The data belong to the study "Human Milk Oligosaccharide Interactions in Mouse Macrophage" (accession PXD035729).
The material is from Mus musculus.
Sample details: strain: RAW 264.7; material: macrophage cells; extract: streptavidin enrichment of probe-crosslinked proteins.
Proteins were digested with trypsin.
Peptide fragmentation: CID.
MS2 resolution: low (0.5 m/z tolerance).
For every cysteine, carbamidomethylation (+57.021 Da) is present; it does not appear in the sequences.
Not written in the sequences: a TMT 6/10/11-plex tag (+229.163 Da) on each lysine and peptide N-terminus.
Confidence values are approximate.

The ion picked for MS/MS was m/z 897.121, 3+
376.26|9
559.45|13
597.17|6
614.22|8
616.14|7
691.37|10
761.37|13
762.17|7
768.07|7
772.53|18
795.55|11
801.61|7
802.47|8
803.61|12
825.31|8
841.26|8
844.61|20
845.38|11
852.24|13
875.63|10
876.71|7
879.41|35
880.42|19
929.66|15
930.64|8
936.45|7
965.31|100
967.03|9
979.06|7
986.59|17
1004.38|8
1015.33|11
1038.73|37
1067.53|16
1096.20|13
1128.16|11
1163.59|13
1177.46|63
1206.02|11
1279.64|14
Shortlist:
* AFAGDIANQLATDAVQIFGGYGFN	60%
Assignments:
- 597.17: y6-NH3
- 614.22: y6
- 616.14: b10^2
- 691.37: b5
- 761.37: y7
- 844.61: b15^2
- 875.63: b7
- 876.71: b7 M+1
- 965.31: b17^2
- 1038.73: b18^2
- 1067.53: b19^2
- 1177.46: b21^2
- 1206.02: b22^2
- 1279.64: b23^2